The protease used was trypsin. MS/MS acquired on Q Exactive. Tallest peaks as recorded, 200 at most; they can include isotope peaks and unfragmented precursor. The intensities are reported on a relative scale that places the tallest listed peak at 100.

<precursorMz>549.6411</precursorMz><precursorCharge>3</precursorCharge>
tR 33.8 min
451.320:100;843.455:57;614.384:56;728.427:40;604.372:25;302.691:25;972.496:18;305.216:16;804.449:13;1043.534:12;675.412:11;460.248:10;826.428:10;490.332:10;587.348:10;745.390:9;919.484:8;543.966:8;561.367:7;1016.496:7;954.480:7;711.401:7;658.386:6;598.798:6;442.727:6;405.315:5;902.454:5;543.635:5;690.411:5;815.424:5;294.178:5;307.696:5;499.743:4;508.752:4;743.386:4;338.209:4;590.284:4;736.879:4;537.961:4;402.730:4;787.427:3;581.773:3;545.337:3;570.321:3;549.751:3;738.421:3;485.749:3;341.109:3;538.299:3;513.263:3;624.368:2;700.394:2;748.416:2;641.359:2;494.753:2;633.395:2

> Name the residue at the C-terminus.
Lysine (K).

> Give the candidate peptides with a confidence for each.
  NGK(tmtpro)AEDNYK(tmtpro) (99%)

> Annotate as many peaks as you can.
y1: 451.320
y4: 843.455
y2: 614.384
y3: 728.427
b3: 604.372
b3 2+: 302.691
y5: 972.496
tag ion: 305.216
b5: 804.449
y6: 1043.534
b4: 675.412
b6 2+: 460.248
y4-NH3: 826.428
int GK(tmtpro): 490.332
b3-NH3: 587.348
b6: 919.484
parent-NH3 3+: 543.966
int GK(tmtpro)A: 561.367
b7-NH3: 1016.496
y5-H2O: 954.480
y3-NH3: 711.401
b4-NH3: 658.386
b8 2+: 598.798
b6-NH3: 902.454
parent-H2O 3+: 543.635
int GK(tmtpro)AE: 690.411
b3-NH3 2+: 294.178
y2 2+: 307.696
b7-NH3 2+: 508.752
b4 2+: 338.209
b8-NH3 2+: 590.284
b5 2+: 402.730
b5-NH3: 787.427
y7 2+: 738.421
y6-H2O 2+: 513.263
int K(tmtpro)AED: 748.416

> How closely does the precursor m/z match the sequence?
Theoretical m/z = 549.6380, thus error = +5.7 ppm.